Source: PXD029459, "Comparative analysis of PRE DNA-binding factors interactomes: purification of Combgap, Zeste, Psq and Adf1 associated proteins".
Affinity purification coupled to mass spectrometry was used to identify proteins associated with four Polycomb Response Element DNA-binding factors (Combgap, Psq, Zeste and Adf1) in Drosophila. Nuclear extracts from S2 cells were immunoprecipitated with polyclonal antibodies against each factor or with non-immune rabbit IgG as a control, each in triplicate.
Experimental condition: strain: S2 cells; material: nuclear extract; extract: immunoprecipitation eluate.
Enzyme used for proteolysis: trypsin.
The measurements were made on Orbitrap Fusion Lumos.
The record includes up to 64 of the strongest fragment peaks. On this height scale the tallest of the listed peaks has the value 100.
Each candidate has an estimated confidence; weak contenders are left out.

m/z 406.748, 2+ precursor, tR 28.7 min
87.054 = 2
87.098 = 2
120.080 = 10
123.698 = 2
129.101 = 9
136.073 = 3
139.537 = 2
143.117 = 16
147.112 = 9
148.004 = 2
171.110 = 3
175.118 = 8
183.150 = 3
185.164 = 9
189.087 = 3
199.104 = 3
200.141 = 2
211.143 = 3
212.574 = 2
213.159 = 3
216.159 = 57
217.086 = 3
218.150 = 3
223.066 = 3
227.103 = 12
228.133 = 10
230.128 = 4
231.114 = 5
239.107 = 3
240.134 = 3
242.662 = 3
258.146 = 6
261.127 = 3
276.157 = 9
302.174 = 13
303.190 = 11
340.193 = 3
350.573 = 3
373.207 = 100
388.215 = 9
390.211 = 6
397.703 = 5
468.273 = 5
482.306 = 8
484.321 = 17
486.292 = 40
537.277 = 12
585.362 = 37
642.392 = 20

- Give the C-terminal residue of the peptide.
  Lysine (K)

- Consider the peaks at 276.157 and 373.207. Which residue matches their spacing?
  Gap of 97.050 observed, consistent with residue mass 97.053 for proline (P).

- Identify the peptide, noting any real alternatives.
  GGIVLPEK (0.99)

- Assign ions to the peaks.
  87.05,a2
129.10,y1-H2O
147.11,y1
183.15,internal-LP-CO
185.16,internal-IV-CO
200.14,a3
211.14,internal-LP
213.16,internal-IV
227.10,internal-PE
228.13,b3
258.15,y2-H2O
276.16,y2
373.21,y3
468.27,y4-H2O
486.29,y4
585.36,y5

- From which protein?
  10 kDa heat shock protein, mitochondrial (Dmel\CG11267, Q9VU35), residues 28 to 35.

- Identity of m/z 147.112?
  m/z 147.112 is assigned as y1, that is, the last residue (K), charge 1+.

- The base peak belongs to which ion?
  Peak m/z 373.207 -> y3: the last 3 residues (PEK), charge 1+.